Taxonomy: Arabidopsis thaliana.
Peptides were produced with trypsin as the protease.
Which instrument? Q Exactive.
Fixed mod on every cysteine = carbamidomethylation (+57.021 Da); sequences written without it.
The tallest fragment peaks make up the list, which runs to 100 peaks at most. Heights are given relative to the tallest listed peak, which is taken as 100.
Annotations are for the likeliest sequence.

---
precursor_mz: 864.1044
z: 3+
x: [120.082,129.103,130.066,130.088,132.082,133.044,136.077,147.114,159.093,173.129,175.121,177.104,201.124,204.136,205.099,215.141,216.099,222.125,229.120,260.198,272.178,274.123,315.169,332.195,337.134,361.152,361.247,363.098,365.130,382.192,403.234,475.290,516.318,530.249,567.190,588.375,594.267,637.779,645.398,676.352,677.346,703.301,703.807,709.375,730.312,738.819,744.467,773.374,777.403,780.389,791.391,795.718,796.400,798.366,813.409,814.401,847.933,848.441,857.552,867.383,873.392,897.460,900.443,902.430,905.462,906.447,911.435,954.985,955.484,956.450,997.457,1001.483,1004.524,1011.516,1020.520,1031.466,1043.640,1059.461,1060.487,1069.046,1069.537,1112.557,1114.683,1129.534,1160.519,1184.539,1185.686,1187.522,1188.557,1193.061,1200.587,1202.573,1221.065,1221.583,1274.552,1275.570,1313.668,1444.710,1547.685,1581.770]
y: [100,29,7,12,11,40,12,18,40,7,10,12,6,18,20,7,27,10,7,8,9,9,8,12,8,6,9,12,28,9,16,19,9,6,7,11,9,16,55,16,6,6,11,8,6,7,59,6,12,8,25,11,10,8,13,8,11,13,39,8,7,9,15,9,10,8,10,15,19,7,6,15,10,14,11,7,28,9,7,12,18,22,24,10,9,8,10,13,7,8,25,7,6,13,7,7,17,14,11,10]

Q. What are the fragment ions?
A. [(147.114, "y1 +K"), (260.198, "y2 +L"), (361.247, "y3 +T"), (475.290, "y4 +N"), (588.375, "y5 +I"), (645.398, "y6 +G"), (744.467, "y7 +V"), (857.552, "y8 +L"), (1043.640, "y9 +W"), (1114.683, "y10 +A"), (1185.686, "y11 +A"), (216.099, "b2 +SQ"), (773.374, "b8"), (902.430, "b9 +E"), (1031.466, "b10 +E"), (1160.519, "b11 +E"), (1274.552, "b12 +N"), (637.779, "b12 2+"), (703.301, "b13 2+ +M"), (738.819, "b14 2+ +A"), (1547.685, "b15 +A"), (867.383, "b16 2+ +W"), (129.103, "y1-H2O"), (130.088, "y1-NH3"), (900.443, "y16-H2O 2+"), (730.312, "b14-NH3 2+"), (274.123, "int(MAA)"), (159.093, "imm. W")]

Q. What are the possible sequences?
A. SQGEGSKVEEENMAAWLVGINTLK 0.99

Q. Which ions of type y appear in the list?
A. y1, y2, y3, y4, y5, y6, y7, y8, y9, y10 and y11.